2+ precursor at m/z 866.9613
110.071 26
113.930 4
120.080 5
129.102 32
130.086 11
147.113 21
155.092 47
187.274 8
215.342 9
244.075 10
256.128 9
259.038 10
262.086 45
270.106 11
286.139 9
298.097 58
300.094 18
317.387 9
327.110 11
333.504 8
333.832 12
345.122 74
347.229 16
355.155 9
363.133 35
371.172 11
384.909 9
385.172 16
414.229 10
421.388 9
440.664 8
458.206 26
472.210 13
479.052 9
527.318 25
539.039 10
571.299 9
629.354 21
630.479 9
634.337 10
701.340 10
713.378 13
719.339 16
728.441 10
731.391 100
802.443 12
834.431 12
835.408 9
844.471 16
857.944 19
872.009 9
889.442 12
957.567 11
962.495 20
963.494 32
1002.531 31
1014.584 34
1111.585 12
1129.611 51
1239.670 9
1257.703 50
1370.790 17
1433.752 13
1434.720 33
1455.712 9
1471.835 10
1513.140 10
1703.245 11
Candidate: C[+57.0215]TTIKDGLLPSAESIK - very high, 99%
Modifications: carbamidomethylation on C1
Mass error: +0.2 ppm
Intensity explained: 55%
Cleavages seen: 11 of 15
Peak annotations: 147.113 -> y1 | 347.229 -> y3 | 634.337 -> y6 | 731.391 -> y7 | 844.471 -> y8 | 957.567 -> y9 | 1014.584 -> y10 | 1129.611 -> y11 | 1257.703 -> y12 | 629.354 -> y12^2 | 1370.790 -> y13 | 1471.835 -> y14 | 262.086 -> b2 | 363.133 -> b3 | 719.339 -> b6 | 889.442 -> b8 | 1002.531 -> b9 | 129.102 -> y1-H2O | 130.086 -> y1-NH3 | 713.378 -> y7-H2O | 414.229 -> y8-NH3^2 | 244.075 -> b2-H2O | 345.122 -> b3-H2O | 458.206 -> b4-H2O | 1455.712 -> b14-H2O | 256.128 -> int PSA | 286.139 -> int DGL | 385.172 -> int PSAE

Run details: Recorded for this sample: run type: standard. Precursor fragmentation: HCD. Origin: chemical peptide synthesis.